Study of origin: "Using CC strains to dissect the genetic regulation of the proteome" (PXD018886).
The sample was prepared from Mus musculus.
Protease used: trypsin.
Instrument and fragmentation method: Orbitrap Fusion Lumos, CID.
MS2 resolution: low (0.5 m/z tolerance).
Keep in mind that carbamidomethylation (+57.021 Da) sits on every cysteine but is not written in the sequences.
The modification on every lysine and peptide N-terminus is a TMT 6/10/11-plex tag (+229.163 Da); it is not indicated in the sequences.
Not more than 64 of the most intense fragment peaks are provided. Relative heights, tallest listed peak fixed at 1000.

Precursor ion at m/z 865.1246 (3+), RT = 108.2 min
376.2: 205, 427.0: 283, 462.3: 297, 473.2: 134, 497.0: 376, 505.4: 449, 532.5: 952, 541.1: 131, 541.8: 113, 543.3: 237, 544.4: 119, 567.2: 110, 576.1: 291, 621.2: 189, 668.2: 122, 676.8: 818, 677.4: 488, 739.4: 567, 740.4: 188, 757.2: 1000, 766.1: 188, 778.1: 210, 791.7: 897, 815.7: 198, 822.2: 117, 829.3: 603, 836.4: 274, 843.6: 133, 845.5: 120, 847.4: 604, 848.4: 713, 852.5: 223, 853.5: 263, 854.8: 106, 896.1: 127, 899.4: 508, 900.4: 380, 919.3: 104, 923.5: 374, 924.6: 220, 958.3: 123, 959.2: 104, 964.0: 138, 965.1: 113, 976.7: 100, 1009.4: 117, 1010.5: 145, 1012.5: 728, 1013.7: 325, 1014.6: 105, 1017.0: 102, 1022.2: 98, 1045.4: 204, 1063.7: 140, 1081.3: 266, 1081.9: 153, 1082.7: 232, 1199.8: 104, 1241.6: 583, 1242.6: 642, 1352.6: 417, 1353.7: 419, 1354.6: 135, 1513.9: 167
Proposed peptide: EALPVLASACPGWICYAEK
Match probability: 0.99
Modified residues: only the fixed ones
Chemical formula: C112[13C]8H187N25[15N]2O32S2
Theoretical neutral mass: 2592.3486 Da
Bond coverage: 12 of 18
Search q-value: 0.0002
Taxon: Mus musculus
Residues whose order the peaks leave open: E1-A2, P4-L6, P11-W13, C15-Y16
Assigned peaks:
  376.2 y1
  462.3 b7 2+
  505.4 y2
  532.5 b9-H2O 2+
  543.3 b3
  621.2 b10 2+
  676.8 y9 2+
  739.4 y4 or b5
  757.2 y10 2+
  791.7 b13 2+
  848.4 b14 2+
  852.5 b6
  899.4 y5
  923.5 b7
  924.6 b7 13C
  1009.4 b16 2+
  1010.5 b8
  1012.5 y6
  1013.7 y6 13C
  1017.0 y16-H2O 2+
  1045.4 b17 2+
  1082.7 y17 2+
  1241.6 b10
  1352.6 y9
  1353.7 y9 13C